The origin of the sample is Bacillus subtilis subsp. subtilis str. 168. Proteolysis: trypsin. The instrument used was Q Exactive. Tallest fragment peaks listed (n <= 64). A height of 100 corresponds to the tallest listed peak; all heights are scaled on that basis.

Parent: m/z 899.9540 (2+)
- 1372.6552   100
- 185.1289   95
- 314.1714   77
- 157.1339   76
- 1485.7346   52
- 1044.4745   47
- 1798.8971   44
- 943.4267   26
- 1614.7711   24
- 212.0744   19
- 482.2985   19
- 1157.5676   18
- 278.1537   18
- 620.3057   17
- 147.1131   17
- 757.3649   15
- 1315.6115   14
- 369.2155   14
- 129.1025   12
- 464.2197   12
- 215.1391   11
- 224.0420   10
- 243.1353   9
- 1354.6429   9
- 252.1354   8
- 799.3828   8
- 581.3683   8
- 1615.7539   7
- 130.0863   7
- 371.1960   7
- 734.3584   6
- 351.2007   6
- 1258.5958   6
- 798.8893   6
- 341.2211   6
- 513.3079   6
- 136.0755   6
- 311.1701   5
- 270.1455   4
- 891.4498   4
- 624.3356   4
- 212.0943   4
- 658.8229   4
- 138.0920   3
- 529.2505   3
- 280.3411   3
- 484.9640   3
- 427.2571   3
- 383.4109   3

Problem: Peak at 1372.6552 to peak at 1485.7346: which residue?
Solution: Gap 113.0794: leucine or isoleucine (L/I), residue mass 113.0841.

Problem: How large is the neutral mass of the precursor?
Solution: Neutral mass = 2 × (m/z − 1.00728) = 1797.893 Da.

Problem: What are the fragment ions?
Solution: 147.1131: y(1)+, 278.1537: y(2)+, 464.2197: y(4)+, 620.3057: y(6)+, 757.3649: y(7)+, 943.4267: y(9)+, 1044.4745: y(10)+, 1157.5676: y(11)+, 1258.5958: y(12)+, 1315.6115: y(13)+, 1372.6552: y(14)+, 1485.7346: y(15)+, 1614.7711: y(16)+, 185.1289: b(2)+, 314.1714: b(3)+, 427.2571: b(4)+, 129.1025: y(1)-H2O+, 130.0863: y(1)-NH3+, 1354.6429: y(14)-H2O+, 734.3584: y(15)-H2O++, 798.8893: y(16)-H2O++, 799.3828: y(16)-NH3++, 624.3356: b(7)-H2O+, 157.1339: a(2)+, 891.4498: p-NH3++, 1798.8971: p+, 215.1391: int(TI), 243.1353: int(IE)

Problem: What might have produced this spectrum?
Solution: AIELGGTITGEHGVGEMK, probability 99%

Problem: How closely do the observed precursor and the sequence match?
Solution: Taking 899.9538 as the calculated m/z, the error equals +0.2 ppm.

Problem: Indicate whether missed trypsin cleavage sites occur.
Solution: No site was missed.

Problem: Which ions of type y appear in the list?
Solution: y1, y2, y4, y6, y7, y9, y10, y11, y12, y13, y14, y15 and y16.